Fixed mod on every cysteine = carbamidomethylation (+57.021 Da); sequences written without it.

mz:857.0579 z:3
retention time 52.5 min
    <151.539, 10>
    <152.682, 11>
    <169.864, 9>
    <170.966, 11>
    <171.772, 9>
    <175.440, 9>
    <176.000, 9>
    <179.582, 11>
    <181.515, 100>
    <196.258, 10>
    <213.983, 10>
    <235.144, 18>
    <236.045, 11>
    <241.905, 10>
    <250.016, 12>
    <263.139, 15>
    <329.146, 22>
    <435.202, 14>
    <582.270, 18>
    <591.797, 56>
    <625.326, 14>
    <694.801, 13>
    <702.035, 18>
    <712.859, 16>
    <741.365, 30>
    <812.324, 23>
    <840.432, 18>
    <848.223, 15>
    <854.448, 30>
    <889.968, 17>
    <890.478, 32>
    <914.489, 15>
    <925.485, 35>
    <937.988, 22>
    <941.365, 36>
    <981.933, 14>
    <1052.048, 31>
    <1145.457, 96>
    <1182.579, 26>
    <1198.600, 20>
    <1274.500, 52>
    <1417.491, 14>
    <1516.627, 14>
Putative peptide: GSRPNSAAIAQEIEGFEDDFMER
Match confidence: 99%
Other possibilities: n/a
Modified residues: none | Chemical formula: C108H165N31O40S | Mass error: -1.2 ppm | Intensity explained: 48% | Cleavages seen: 11 of 22 | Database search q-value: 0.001 | Taxon: Chlamydomonas reinhardtii | Neutral mass: 2568.152 Da | Stretches of unproven order: G1-A8, G15-F16, M21-R23
Assignments:
m/z 329.146: internal AQE
m/z 435.202: y3+
m/z 582.270: y4+
m/z 591.797: b12++
m/z 712.859: b14++
m/z 741.365: b8+
m/z 812.324: y6+
m/z 854.448: b9+
m/z 925.485: b10+
m/z 941.365: y7+
m/z 1145.457: y9+
m/z 1182.579: b12+
m/z 1274.500: y10+
m/z 1516.627: y12+

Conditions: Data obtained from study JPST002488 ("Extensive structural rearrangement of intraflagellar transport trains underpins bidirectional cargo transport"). Derived from Chlamydomonas reinhardtii. Conditions of this sample: strain: CC-4422 (dhc1b-3, mt+); genotype: dhc1b-3 temperature-sensitive dynein-2 heavy chain mutant; material: cilia; treatment: 34 °C for 10 hours, in situ DSSO cross-linking; medium: Tris-acetate-phosphate (TAP); extract: DSSO cross-linked peptides, size exclusion chromatography fraction; fraction: SEC B2. Protease used: trypsin. Acquired on Orbitrap Eclipse.